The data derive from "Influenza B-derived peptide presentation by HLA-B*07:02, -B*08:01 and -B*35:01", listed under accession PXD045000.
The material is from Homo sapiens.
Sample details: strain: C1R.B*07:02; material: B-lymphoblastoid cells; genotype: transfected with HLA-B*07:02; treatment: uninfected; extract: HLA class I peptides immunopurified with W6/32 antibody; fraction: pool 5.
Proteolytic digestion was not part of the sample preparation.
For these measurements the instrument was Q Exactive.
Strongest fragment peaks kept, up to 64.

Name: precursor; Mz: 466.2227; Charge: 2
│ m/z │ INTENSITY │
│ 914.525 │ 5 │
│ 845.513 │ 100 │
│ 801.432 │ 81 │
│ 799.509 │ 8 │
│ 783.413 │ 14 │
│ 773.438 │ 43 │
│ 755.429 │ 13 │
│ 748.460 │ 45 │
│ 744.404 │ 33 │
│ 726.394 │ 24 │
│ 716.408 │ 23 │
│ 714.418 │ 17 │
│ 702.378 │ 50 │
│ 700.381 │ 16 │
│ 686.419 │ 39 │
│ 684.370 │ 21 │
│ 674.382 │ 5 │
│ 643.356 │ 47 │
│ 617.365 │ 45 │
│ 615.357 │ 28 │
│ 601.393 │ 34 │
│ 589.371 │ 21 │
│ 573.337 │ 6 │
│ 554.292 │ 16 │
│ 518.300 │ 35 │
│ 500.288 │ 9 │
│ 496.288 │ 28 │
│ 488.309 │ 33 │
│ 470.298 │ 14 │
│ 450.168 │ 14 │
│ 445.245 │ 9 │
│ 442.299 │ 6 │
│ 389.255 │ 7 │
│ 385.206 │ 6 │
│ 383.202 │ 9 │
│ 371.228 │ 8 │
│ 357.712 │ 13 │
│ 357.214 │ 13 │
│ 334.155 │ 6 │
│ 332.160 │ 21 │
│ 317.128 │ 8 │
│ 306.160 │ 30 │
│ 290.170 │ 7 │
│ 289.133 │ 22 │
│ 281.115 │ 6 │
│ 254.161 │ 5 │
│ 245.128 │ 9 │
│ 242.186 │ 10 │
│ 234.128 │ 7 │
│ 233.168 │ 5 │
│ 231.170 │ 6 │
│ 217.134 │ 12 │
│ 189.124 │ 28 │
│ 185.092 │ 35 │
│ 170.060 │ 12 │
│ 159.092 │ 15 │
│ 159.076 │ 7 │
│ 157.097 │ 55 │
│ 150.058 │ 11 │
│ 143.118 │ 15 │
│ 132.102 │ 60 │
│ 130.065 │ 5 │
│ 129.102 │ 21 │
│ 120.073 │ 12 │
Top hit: APLGNTPMM
P(correct): 90%
Theoretical neutral mass: 930.4303 Da | Stretches of unproven order: A1-T6, P7-M8
Fragment matches:
mz,ion
554.292,b6
150.058,y1